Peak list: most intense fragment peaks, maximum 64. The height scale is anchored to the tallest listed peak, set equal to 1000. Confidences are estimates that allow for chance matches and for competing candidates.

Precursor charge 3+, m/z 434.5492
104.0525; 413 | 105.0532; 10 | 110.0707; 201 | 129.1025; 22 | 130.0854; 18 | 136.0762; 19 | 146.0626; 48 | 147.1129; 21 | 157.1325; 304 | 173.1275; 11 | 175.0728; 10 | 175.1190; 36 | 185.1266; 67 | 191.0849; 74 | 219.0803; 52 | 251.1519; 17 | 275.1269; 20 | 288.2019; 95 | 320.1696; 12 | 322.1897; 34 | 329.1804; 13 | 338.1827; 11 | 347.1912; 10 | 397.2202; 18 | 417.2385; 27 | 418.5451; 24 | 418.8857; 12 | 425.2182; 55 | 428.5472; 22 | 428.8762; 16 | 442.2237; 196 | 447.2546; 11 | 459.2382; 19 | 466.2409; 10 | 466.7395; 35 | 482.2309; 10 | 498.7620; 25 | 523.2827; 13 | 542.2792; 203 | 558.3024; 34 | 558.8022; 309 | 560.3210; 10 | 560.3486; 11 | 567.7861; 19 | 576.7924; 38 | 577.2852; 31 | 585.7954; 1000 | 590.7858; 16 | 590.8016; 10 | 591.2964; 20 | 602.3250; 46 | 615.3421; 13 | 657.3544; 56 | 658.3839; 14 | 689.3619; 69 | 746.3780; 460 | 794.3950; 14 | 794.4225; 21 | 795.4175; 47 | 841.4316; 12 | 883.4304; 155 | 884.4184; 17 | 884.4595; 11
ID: MSSIHGSGQEIR - confident, 99%
PTMs: none
Molecular formula: C52H88N18O19S
Monoisotopic mass: 1300.6194 Da
Share of listed intensity explained: 69%
Bonds covered: 10 of 11
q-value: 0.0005
Identified fragments:
- 585.7954: y11++
- 746.3780: y7
- 104.0525: imm(M)
- 542.2792: y10++
- 110.0707: imm(H)
- 442.2237: y8++
- 883.4304: y8
- 288.2019: y2
- 191.0849: a2
- 689.3619: y6
- 219.0803: b2
- 602.3250: y5
- 576.7924: y11-H2O++
- 175.1190: y1
- 577.2852: y11-NH3++
- 417.2385: y3
- 498.7620: y9++
- 428.5472: precursor-H2O+++
- 251.1519: int. IH
- 428.8762: precursor-NH3+++
- 320.1696: int. SIH-H2O
- 338.1827: int. SIH
- 175.0728: int. SS

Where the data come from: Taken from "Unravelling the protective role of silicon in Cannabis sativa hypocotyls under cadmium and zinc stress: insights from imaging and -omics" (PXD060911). The sample was sourced from Cannabis sativa. Enzyme used for proteolysis: trypsin. The instrument in this experiment was TripleTOF 6600; ions were fragmented by CID.